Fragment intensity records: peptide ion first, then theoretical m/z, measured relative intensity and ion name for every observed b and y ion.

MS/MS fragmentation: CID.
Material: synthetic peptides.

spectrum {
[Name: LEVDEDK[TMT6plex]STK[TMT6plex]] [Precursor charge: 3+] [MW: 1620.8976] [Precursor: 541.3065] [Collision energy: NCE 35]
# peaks
(243.134 18) = b2
(376.276 18) = y1
(461.310 18) = y4^2
(477.323 18) = y2
(518.824 27) = y5^2
(529.782 45) = b7^2
(564.355 27) = y3
(573.298 9) = b8^2
(583.345 18) = y6^2
(623.822 9) = b9^2
(640.859 55) = y7^2
(690.393 100) = y8^2
}

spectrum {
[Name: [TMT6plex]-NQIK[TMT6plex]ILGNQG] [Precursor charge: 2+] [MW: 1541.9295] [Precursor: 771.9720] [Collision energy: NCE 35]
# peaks
(318.141 1) = y3
(344.213 7) = b1
(472.272 30) = b2
(488.246 2) = y5
(528.352 28) = b5^2
(585.356 100) = b3
(600.369 3) = y9^2
(601.330 3) = y6
(613.405 23) = b7^2
(670.427 58) = b8^2
(734.456 77) = b9^2
(942.614 15) = b4
(958.588 17) = y7
(1055.698 11) = b5
(1071.672 7) = y8
(1168.782 7) = b6
(1199.731 5) = y9
(1225.803 3) = b7
(1339.846 2) = b8
}

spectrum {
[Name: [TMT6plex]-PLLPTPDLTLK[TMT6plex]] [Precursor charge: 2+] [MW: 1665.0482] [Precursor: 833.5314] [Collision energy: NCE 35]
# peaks
(327.223 1) = b1
(376.276 18) = y1
(440.307 42) = b2
(458.289 2) = y6^2
(489.360 8) = y2
(508.813 2) = y7^2
(553.391 62) = b3
(590.407 5) = y3
(650.444 2) = b4
(670.424 3) = y10^2
(703.492 23) = y4
(751.492 12) = b5
(818.518 10) = y5
(915.571 16) = y6
(963.571 15) = b7
(1016.619 4) = y7
(1076.655 3) = b8
(1113.672 100) = y8
(1177.703 4) = b9
(1226.756 9) = y9
(1290.787 9) = b10
(1339.840 3) = y10
}

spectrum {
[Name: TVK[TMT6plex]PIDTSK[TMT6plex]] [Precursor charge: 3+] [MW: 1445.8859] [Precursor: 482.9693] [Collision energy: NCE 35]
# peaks
(201.123 3) = b2
(279.694 3) = b3^2
(282.681 1) = y3^2
(328.221 3) = b4^2
(340.195 3) = y4^2
(376.276 11) = y1
(384.763 14) = b5^2
(442.276 11) = b6^2
(445.263 100) = y6^2
(463.308 15) = y2
(492.800 8) = b7^2
(536.316 7) = b8^2
(558.381 55) = b3
(564.355 14) = y3
(623.892 10) = y7^2
(679.382 18) = y4
(792.466 1) = y5
(889.519 1) = y6
}

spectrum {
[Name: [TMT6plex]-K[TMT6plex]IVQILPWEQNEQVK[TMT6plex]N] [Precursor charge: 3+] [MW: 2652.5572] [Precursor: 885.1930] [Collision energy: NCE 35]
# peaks
(294.218 1) = b1^2
(350.760 3) = b2^2
(400.294 9) = b3^2
(464.323 30) = b4^2
(490.319 12) = y2
(520.865 45) = b5^2
(544.799 3) = y7^2
(577.407 100) = b6^2
(587.428 4) = b1
(589.387 10) = y3
(609.320 2) = y8^2
(625.934 4) = b7^2
(700.512 10) = b2
(702.359 4) = y9^2
(717.446 11) = y4
(718.973 15) = b8^2
(750.886 27) = y10^2
(783.495 44) = b9^2
(799.581 12) = b3
(807.428 15) = y11^2
(846.488 18) = y5
(847.524 32) = b10^2
(863.970 33) = y12^2
(904.545 11) = b11^2
(927.639 9) = b4
(960.531 16) = y6
(969.067 16) = b12^2
(977.533 7) = y14^2
(1033.096 19) = b13^2
(1034.075 5) = y15^2
(1040.723 20) = b5
(1082.630 24) = b14^2
(1088.590 12) = y7
(1153.807 67) = b6
(1217.632 10) = y8
(1250.860 7) = b7
(1403.712 3) = y9
(1436.939 1) = b8
(1500.764 26) = y10
(1565.982 3) = b9
(1613.849 4) = y11
}

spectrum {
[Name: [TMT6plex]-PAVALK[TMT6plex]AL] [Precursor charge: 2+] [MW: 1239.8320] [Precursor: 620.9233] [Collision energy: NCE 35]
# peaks
(398.260 34) = b2
(497.328 46) = b3
(519.857 94) = b6^2
(555.376 100) = b7^2
(560.397 25) = y3
(568.366 31) = b4
(673.481 28) = y4
(681.450 20) = b5
(744.518 65) = y5
(843.586 31) = y6
(914.624 14) = y7
}

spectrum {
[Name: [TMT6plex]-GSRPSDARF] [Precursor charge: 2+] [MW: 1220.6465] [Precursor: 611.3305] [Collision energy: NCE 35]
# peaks
(393.224 84) = y3
(415.222 3) = b6^2
(450.740 1) = b7^2
(508.251 18) = y4
(528.791 26) = b8^2
(530.325 3) = b3
(595.283 2) = y5
(692.336 3) = y6
(829.437 100) = b6
}

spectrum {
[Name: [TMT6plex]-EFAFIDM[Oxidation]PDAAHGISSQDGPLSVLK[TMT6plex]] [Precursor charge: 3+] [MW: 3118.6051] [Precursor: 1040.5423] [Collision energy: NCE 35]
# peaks
(376.276 44) = y1
(489.360 25) = y2
(506.281 12) = b2
(577.318 19) = b3
(588.428 25) = y3
(675.460 19) = y4
(724.387 19) = b4
(736.930 6) = y12^2
(795.877 19) = b12^2
(824.387 38) = b13^2
(833.970 44) = y14^2
(837.471 31) = b5
(869.488 19) = y15^2
(880.929 31) = b14^2
(885.597 44) = y6
(905.007 31) = y16^2
(924.445 19) = b15^2
(942.619 100) = y7
(952.498 100) = b6
(962.521 19) = y17^2
(1011.047 44) = y18^2
(1057.646 75) = y8
(1084.565 69) = y19^2
(1089.504 94) = b18^2
(1099.533 25) = b7
(1118.015 12) = b19^2
(1166.541 6) = b20^2
(1185.704 19) = y9
(1196.586 12) = b8
(1198.620 12) = y21^2
(1223.083 25) = b21^2
(1266.599 12) = b22^2
(1272.736 25) = y10
(1307.673 12) = y23^2
(1311.613 19) = b9
(1316.134 12) = b23^2
(1359.768 50) = y11
(1372.676 31) = b24^2
(1381.207 12) = y24^2
(1382.650 12) = b10
(1453.687 12) = b11
(1472.852 19) = y12
(1529.874 31) = y13
(1666.932 6) = y14
(1737.970 12) = y15
(1924.034 19) = y17
}

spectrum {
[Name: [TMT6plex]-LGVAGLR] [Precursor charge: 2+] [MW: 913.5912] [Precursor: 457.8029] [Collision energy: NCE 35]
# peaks
(175.119 36) = y1
(288.203 2) = y2
(343.254 28) = b1
(345.224 5) = y3
(400.276 15) = b2
(416.262 12) = y4
(499.344 34) = b3
(515.330 6) = y5
(570.381 39) = b4
(572.352 69) = y6
(627.403 100) = b5
(740.487 71) = b6
}

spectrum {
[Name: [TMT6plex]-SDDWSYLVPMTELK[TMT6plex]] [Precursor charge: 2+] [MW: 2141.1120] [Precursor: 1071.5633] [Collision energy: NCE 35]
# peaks
(376.276 8) = y1
(432.229 6) = b2
(489.360 7) = y2
(547.256 26) = b3
(618.402 3) = y3
(705.399 11) = y10^2
(719.450 5) = y4
(733.335 5) = b4
(820.367 8) = b5
(850.491 2) = y5
(947.543 100) = y6
(983.431 17) = b6
(1046.612 16) = y7
(1096.515 37) = b7
(1159.696 9) = y8
(1195.583 58) = b8
(1322.759 6) = y9
(1409.791 6) = y10
(1423.677 1) = b10
(1595.870 14) = y11
(1653.767 1) = b12
(1710.897 3) = y12
(1766.851 2) = b13
}

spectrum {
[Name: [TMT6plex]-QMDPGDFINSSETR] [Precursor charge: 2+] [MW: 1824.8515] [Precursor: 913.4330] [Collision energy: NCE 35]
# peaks
(276.167 1) = y2
(358.229 6) = b1
(489.269 5) = b2
(492.241 1) = y4
(579.273 1) = y5
(604.296 76) = b3
(693.316 2) = y6
(806.400 1) = y7
(873.397 19) = b6
(953.469 25) = y8
(1020.466 2) = b7
(1068.496 2) = y9
(1125.517 1) = y10
(1133.550 3) = b8
(1222.570 100) = y11
(1247.593 1) = b9
(1334.625 1) = b10
(1337.597 3) = y12
(1468.637 3) = y13
(1550.699 3) = b12
(1651.747 2) = b13
}